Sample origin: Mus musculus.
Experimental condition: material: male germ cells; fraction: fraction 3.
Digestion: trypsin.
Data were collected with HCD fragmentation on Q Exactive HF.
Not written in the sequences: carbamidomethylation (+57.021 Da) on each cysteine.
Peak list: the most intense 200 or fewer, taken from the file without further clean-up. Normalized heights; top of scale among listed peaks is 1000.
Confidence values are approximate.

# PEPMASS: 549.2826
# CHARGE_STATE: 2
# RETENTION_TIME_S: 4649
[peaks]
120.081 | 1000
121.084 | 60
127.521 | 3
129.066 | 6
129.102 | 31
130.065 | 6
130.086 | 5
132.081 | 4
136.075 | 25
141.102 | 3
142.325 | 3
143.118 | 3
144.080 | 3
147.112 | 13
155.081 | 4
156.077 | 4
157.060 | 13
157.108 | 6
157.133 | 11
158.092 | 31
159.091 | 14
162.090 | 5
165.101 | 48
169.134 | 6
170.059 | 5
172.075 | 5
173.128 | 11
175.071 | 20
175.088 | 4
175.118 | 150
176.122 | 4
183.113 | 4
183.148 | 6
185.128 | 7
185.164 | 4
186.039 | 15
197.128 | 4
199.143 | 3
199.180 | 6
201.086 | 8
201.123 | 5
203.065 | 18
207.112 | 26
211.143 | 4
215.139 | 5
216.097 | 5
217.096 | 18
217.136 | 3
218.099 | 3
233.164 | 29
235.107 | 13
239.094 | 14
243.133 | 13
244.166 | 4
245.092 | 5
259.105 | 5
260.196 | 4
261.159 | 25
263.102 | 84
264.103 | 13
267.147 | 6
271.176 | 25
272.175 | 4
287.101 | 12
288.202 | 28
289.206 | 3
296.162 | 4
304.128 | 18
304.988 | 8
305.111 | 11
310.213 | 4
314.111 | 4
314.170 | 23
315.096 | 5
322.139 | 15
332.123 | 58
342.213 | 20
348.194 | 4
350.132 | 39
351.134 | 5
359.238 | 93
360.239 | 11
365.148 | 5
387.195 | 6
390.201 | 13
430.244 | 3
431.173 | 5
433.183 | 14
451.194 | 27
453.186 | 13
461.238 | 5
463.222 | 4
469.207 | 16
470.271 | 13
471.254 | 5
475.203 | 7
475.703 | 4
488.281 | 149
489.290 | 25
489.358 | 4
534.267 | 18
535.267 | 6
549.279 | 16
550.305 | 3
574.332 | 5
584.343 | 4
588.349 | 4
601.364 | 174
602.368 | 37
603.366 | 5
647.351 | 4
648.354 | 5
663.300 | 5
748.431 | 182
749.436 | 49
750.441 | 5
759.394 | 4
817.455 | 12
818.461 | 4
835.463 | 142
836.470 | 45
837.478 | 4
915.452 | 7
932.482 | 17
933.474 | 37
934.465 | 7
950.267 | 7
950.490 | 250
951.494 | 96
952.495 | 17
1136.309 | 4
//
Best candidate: FN(+0.98)SFLEALR, near certain, 99%
Elemental formula: C51H76N12O15
Intensity explained: 82%
Bonds covered: 8 of 8
Source protein: X-ray repair cross-complementing protein 5 (Xrcc5, P27641)
Species: Mus musculus
Precursor neutral mass: 1096.551 Da
Explained peaks: 120.081 imm(F) | 121.084 imm(F) 13C | 157.108 y1-18 | 157.133 internal AL-28 | 158.092 y1-17 | 175.071 internal N(+0.98)S-28 | 175.118 y1 | 176.122 y1 13C | 185.128 internal AL | 201.086 internal EA | 203.065 internal N(+0.98)S | 215.139 internal LE-28 | 233.164 internal FL-28 | 235.107 a2 | 243.133 internal LE | 245.092 b2-18 | 261.159 internal FL | 263.102 b2 | 264.103 b2 13C | 271.176 y2-17 | 288.202 y2 | 289.206 y2 13C | 296.162 internal LEA-18 | 314.170 internal LEA | 322.139 a3 | 332.123 b3-18 | 342.213 y3-17 | 350.132 b3 | 351.134 b3 13C | 359.238 y3 | 360.239 y3 13C | 390.201 internal FLE | 461.238 internal FLEA | 470.271 y4-18 | 471.254 y4-17 | 488.281 y4 | 549.279 precursor^2 | 584.343 y5-17 | 601.364 y5 | 602.368 y5 13C | 603.366 y5 13C2 | 748.431 y6 | 749.436 y6 13C | 750.441 y6 13C2 | 817.455 y7-18 | 818.461 y7-18 13C | 835.463 y7 | 836.470 y7 13C | 837.478 y7 13C2 | 932.482 y8-18 | 950.490 y8 | 951.494 y8 13C | 952.495 y8 13C2